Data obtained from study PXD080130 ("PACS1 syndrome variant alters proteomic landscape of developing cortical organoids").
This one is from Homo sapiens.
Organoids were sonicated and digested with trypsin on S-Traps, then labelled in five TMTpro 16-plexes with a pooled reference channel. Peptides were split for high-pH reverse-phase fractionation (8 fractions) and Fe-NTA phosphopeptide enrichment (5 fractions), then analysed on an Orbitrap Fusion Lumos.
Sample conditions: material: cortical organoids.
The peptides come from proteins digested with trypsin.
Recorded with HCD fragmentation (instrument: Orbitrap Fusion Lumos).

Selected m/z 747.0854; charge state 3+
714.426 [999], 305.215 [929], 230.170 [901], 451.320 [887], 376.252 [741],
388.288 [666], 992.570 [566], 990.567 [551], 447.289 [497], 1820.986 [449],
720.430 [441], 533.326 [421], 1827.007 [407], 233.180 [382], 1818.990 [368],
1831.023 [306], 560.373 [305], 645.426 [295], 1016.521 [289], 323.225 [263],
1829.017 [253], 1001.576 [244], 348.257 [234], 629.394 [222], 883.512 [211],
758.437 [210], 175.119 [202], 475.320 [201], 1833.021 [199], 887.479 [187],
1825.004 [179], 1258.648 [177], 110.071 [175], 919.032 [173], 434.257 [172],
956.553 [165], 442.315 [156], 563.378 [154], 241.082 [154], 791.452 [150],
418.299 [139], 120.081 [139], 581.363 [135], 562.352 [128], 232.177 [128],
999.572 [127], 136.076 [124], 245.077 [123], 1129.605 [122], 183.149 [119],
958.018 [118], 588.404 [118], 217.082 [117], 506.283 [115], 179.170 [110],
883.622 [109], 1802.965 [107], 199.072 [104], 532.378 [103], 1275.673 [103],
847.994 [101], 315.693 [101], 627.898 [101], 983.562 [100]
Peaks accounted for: y1 +K(tmtpro) 451.320, y2 +K(tmtpro) 883.622, y2++ 442.315, y4++ +LE 563.378, y5++ +E 627.898, b1 +(tmtpro)-A 376.252, b2 +A 447.289, b3 +L 560.373, y8-H3PO4++ 791.452, y9-H3PO4++ 847.994, y10-H3PO4++ 883.512, b4-H3PO4 629.394, b5-H3PO4 758.437, b6-H3PO4 887.479, b7-H3PO4 1016.521, b8-H3PO4 1129.605, b9-H3PO4 1258.648, a1 348.257, a3 532.378, precursor-H3PO4+++ 714.426, whole tag 305.215
Peptide call: (tmtpro)-AALS(ph)EEELEK(tmtpro)K(tmtpro) (99%)
Formula: C77[13C]21H167N16[15N]6O33P
Monoisotopic mass: 2238.2330 Da
Matched intensity: 40%
Bonds covered: 7 of 10
Protein match: Eukaryotic translation initiation factor 4 gamma 1 (EIF4G1, Q04637)
Species: Homo sapiens